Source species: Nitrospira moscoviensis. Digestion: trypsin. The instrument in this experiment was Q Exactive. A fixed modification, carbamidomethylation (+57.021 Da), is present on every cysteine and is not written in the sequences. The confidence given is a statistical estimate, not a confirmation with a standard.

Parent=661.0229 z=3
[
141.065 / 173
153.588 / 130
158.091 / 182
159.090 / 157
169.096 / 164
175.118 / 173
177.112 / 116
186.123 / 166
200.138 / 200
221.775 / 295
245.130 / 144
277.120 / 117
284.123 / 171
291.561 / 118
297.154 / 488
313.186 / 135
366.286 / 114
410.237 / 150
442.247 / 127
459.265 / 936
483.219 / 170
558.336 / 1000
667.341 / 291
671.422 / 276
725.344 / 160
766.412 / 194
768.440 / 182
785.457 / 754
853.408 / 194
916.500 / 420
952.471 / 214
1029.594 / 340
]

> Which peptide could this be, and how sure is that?
ADPAQLEQVLMNLVVNAR 0.99

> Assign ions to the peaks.
ion	m/z
y1-NH3	158.091
internal-PA	169.096
y1	175.118
internal-LM	245.130
b3	284.123
internal-PAQ	297.154
internal-AQL	313.186
internal-PAQL	410.237
y4-NH3	442.247
y4	459.265
b5	483.219
y5	558.336
internal-PAQLEQ	667.341
y6	671.422
b7	725.344
y7-NH3	768.440
y7	785.457
b8	853.408
y8	916.500
b9	952.471
y9	1029.594

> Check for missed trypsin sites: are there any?
Missed sites: 0.

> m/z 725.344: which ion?
m/z 725.344 = b7; the first 7 residues (ADPAQLE), charge 1+.